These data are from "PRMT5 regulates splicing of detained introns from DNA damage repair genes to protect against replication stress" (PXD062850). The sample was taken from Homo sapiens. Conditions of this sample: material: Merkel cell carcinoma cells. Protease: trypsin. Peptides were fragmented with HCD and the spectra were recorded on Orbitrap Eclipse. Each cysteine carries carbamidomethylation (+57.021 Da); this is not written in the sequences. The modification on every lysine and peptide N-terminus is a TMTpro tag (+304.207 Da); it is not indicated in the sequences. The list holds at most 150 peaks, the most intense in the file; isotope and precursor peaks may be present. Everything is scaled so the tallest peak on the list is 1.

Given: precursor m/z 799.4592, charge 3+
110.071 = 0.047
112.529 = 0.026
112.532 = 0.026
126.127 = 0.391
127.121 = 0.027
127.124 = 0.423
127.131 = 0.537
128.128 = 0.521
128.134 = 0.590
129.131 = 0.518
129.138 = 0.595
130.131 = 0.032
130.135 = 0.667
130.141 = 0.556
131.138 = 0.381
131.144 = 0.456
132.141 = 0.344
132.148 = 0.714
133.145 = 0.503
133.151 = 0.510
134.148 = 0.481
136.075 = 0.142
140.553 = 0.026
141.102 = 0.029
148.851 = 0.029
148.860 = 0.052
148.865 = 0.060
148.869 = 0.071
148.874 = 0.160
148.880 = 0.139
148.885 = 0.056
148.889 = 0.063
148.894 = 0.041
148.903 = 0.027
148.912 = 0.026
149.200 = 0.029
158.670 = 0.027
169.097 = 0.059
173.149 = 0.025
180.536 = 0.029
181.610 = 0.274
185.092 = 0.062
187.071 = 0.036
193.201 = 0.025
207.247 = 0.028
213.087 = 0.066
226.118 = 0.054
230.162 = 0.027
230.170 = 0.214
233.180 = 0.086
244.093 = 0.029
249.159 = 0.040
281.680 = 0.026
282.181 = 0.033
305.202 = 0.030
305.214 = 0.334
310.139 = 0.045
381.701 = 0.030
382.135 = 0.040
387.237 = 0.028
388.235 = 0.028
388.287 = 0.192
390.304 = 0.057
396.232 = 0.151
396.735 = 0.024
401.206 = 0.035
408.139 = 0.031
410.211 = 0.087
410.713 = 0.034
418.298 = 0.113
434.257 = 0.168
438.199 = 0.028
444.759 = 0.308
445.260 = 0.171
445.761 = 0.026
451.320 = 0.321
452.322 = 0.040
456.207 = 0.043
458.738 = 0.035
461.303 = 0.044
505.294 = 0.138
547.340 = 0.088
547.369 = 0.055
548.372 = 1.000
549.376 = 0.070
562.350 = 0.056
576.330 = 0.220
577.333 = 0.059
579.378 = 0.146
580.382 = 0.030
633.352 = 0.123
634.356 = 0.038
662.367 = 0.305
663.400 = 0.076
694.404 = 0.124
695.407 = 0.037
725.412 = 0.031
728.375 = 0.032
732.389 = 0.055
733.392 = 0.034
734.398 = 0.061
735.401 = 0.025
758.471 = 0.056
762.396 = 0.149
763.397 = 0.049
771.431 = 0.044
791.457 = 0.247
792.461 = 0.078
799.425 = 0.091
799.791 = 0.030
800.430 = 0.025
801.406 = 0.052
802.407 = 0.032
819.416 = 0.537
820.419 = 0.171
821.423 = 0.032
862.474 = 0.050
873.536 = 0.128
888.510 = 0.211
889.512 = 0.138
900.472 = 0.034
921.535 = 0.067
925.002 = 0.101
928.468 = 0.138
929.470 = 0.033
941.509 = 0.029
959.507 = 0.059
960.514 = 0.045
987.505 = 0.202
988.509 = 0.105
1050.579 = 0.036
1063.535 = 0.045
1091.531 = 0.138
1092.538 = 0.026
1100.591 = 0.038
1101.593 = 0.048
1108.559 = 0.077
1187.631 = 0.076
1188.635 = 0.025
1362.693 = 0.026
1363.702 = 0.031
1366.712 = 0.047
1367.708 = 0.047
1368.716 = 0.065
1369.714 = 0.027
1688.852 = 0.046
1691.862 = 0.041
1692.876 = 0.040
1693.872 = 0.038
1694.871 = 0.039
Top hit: LEDHEYKPLDPK
Certainty: 0.99
Elemental formula: C91[13C]21H177N19[15N]6O31 | Precursor error: -0.5 ppm | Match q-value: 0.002 | Protein: Calcium homeostasis endoplasmic reticulum protein (CHERP, Q8IWX8) | Organism: Homo sapiens | Residues the ladder does not order: H4-E5, P8-L9
Peak annotations: y2 548.372, reporter ion 132.148, reporter ion 130.135, reporter ion 129.138, reporter ion 128.134, reporter ion 130.141, reporter ion 127.131, reporter ion 128.128, reporter ion 129.131, reporter ion 133.151, reporter ion 133.145, reporter ion 134.148, reporter ion 131.144, reporter ion 127.124, reporter ion 126.127, reporter ion 131.138, reporter ion 132.141, cleaved tag 305.214, y1 451.320, b3 662.367, immonium Y 136.075, b6 1091.531, b5 928.468, y5 873.536, b1 418.298, b10²⁺ 925.002, b2 547.340, y3 663.400, y2 13C 549.376, a1 390.304, y4-H2O 758.471, internal HEYK 862.474, immonium H 110.071, a6 1063.535, internal EDH 382.135, y1 13C 452.322, a5 900.472, b5 13C 929.470, reporter ion 130.131, internal EYK 725.412, reporter ion 127.121, b6 13C 1092.538